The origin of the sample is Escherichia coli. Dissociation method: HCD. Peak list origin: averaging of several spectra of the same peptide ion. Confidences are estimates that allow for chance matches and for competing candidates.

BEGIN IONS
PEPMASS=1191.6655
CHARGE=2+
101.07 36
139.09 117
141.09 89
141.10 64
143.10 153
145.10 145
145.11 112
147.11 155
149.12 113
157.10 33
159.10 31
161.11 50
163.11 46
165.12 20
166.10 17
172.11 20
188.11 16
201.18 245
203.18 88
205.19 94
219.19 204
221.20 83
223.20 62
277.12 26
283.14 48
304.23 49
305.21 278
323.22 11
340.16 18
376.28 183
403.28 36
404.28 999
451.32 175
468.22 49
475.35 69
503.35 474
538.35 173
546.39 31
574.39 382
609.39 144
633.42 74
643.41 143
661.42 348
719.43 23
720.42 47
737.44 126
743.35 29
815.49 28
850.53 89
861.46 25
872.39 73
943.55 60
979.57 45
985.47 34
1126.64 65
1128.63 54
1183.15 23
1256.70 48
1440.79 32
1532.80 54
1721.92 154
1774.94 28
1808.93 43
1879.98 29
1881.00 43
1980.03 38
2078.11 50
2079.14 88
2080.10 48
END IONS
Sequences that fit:
  (+304.21)-VVASPGQGQQFEIQASK(+304.21) (0.99)
Modifications: an iTRAQ 8-plex tag on the N-terminus and an iTRAQ 8-plex tag on K17 | Calculated mass: 2381.3164 Da | Matched intensity: 64% | Organism: Escherichia coli
Explained peaks: 101.07 [imm. Q]; 277.12 [internal FE]; 283.14 [internal PGQ]; 305.21 [intact tag]; 340.16 [internal PGQG]; 376.28 [a1+]; 404.28 [b1+]; 451.32 [y1+]; 468.22 [internal PGQGQ]; 475.35 [a2+]; 503.35 [b2+]; 538.35 [y2+]; 546.39 [a3+]; 574.39 [b3+]; 609.39 [y3+]; 633.42 [a4+]; 643.41 [b4-H2O+]; 661.42 [b4+]; 719.43 [y4-H2O+]; 737.44 [y4+]; 815.49 [b6+]; 850.53 [y5+]; 861.46 [y13++]; 943.55 [b7+]; 979.57 [y6+]; 1126.64 [y7+]; 1128.63 [b9+]; 1183.15 [p-NH3++]; 1256.70 [b10+]; 1532.80 [b12+]; 1721.92 [y13+]; 1808.93 [y14+]; 1879.98 [y15+]; 1881.00 [y15+ isotope]